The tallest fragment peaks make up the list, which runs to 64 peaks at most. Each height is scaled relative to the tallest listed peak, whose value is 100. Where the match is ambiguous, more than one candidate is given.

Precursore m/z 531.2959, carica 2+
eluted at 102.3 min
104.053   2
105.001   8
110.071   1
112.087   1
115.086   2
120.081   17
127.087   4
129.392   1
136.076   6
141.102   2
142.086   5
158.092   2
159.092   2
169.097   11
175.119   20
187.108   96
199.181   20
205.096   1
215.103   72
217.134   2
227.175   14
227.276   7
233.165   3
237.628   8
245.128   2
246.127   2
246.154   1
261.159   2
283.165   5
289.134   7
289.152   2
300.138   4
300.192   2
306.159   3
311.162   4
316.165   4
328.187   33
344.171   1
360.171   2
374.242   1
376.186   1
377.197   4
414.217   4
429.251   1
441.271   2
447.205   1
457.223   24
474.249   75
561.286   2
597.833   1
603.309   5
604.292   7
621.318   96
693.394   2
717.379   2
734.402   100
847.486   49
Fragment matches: 175.119 [y(1) +R], 306.159 [y(2) +M], 377.197 [y(3) +A], 474.249 [y(4) +P], 237.628 [y(4)++], 621.318 [y(5) +F], 311.162 [y(5)++], 734.402 [y(6) +L], 847.486 [y(7) +I], 215.103 [b(2) +DV], 328.187 [b(3) +I], 441.271 [b(4) +L], 158.092 [y(1)-NH3], 289.134 [y(2)-NH3], 360.171 [y(3)-NH3], 457.223 [y(4)-NH3], 604.292 [y(5)-NH3], 717.379 [y(6)-NH3], 187.108 [a(2)], 300.192 [a(3)], 141.102 [internal-PA-CO], 169.097 [internal-PA], 199.181 [internal-IL-CO], 217.134 [internal-FP-CO], 227.175 [internal-IL], 233.165 [internal-LF-CO], 245.128 [internal-FP], 261.159 [internal-LF], 300.138 [internal-PAM], 316.165 [internal-FPA], 374.242 [internal-ILF], 429.251 [internal-LFPA], 447.205 [internal-FPAM], 104.053 [imm(M)], 112.087 [imm(R-NH3)], 120.081 [imm(F)]
Hits:
1. DVILFPAMR 99%
Intensity explained: 92%; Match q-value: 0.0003

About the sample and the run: enzyme=trypsin. Fragmented by HCD.